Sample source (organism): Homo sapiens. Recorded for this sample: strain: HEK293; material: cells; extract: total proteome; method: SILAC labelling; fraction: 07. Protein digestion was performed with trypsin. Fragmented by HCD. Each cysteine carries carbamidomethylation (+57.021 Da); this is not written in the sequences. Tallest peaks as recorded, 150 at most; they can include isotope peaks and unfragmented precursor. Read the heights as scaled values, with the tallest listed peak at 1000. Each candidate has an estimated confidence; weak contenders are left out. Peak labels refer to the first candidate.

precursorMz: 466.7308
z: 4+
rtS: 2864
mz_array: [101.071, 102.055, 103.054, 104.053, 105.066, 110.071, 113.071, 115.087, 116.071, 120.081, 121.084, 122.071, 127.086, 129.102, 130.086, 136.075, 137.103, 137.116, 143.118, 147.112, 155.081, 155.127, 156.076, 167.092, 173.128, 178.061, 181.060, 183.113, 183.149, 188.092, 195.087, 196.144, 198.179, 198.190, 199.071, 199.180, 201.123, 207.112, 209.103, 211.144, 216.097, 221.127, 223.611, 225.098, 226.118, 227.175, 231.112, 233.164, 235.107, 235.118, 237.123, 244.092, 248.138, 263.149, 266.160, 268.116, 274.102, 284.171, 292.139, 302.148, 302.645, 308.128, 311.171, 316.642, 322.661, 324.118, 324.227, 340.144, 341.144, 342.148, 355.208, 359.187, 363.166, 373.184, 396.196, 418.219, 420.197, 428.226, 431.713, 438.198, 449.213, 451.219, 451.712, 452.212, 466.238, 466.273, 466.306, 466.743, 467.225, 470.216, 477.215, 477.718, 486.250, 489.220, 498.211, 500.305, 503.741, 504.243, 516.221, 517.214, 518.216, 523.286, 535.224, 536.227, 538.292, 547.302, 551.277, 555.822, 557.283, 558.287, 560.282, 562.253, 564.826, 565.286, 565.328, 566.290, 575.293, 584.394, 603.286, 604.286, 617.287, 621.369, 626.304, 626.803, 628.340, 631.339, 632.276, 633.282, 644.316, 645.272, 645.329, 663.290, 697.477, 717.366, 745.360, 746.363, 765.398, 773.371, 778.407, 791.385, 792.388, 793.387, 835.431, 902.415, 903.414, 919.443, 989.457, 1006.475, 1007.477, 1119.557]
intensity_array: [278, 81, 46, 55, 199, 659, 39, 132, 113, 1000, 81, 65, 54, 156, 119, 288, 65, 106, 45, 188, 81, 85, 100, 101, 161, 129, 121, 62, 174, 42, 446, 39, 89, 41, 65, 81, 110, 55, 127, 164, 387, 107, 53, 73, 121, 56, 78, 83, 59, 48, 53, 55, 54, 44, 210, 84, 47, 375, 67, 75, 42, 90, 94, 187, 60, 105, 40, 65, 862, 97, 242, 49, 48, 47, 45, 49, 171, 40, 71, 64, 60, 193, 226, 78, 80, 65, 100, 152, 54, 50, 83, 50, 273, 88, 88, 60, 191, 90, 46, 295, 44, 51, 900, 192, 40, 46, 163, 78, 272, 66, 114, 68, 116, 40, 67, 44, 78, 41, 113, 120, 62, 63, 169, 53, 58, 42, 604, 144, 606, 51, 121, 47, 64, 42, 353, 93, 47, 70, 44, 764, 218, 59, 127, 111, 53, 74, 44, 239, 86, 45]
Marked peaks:
imm Q 101.071
imm M 104.053
imm H 110.071
imm F 120.081
imm F+i 121.084
y1-H2O 129.102
y1-NH3 130.086
y1 147.112
a2 167.092
internal-LS-CO 173.128
internal-LS-H2O 183.113
internal-PL-CO 183.149
b2 195.087
internal-LL-CO 199.180
internal-LS 201.123
internal-FS-CO 207.112
internal-AH 209.103
internal-PL 211.144
internal-SQ 216.097
internal-PQ 226.118
internal-LL 227.175
internal-FS 235.107
internal-HP 235.118
internal-QD 244.092
y2-H2O 266.160
b5(2+) 268.116
y2 284.171
b3 292.139
b6-NH3(2+) 308.128
b6(2+) 316.642
y6(2+) 322.661
internal-PLL 324.227
internal-MAH 340.144
internal-PQD 341.144
internal-PQD+i 342.148
y3 355.208
internal-SQF 363.166
b7(2+) 373.184
y7(2+) 396.196
b4 420.197
internal-PQDP 438.198
y8-H2O(2+) 451.219
y8-NH3(2+) 451.712
y8-NH3(2+)+i 452.212
y4 486.250
y9(2+) 503.741
y9(2+)+i 504.243
b5-H2O 517.214
b5-H2O+i 518.216
b5 535.224
b5+i 536.227
y10-H2O(2+) 551.277
y5 557.283
y5+i 558.287
y10(2+) 560.282
a6 604.286
y6-H2O 626.304
b6 632.276
b6+i 633.282
y6 644.316
a7 717.366
b7 745.360
b7+i 746.363
y7-H2O 773.371
y7 791.385
y7+i 792.388
y7+2i 793.387
y8-NH3 902.415
y8-NH3+i 903.414
y8 919.443
y9-NH3 989.457
y9 1006.475
y9+i 1007.477
y10 1119.557
Putative peptide: GHPQDPLLSQFSAMAHK
Probability: 90%
Mods: none; Error: -8.4 ppm; Matched intensity: 72%; Bonds covered: 15 of 16; Organism: Homo sapiens; Neutral mass: 1862.894 Da